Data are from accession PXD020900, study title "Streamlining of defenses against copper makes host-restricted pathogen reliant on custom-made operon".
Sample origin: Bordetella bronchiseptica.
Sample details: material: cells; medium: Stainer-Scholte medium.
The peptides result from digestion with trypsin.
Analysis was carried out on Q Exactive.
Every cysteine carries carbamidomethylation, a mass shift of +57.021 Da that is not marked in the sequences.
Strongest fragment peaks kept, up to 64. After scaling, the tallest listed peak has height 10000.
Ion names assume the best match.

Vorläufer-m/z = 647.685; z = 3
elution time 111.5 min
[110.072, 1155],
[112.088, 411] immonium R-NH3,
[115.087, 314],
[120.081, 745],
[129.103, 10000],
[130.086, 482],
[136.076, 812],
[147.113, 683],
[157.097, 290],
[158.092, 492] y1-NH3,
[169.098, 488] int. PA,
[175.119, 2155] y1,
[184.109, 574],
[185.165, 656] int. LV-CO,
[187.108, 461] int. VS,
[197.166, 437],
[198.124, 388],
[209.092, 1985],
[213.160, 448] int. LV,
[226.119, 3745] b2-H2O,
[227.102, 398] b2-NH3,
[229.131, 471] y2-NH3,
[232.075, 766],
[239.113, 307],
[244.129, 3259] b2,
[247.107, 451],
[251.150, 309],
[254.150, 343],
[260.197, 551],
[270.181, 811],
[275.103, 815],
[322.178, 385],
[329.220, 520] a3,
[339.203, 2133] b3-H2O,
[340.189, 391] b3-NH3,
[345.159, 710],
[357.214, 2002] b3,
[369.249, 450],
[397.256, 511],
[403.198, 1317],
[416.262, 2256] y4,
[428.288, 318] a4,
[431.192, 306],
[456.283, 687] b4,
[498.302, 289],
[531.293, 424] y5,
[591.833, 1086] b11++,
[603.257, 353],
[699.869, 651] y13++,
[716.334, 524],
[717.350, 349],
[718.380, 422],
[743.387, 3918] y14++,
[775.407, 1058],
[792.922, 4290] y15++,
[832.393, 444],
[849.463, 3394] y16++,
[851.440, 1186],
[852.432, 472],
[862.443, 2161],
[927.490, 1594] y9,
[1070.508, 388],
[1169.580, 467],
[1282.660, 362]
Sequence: DKLVSSEVRPAVEDAVAR
Confidence in the match: 99%
Monoisotopic mass: 1940.0327 Da
Intensity explained: 52%
Cleavages seen: 9 of 17
Source protein: DNA gyrase subunit B (gyrB, A0ABR4RHH0)
Protein positions: 352-369
Taxon: Bordetella bronchiseptica
Measured neutral mass: 1940.033 Da
Order taken from the database: D1-K2, S6-R9, P10-A11, V12-E13, A15-A17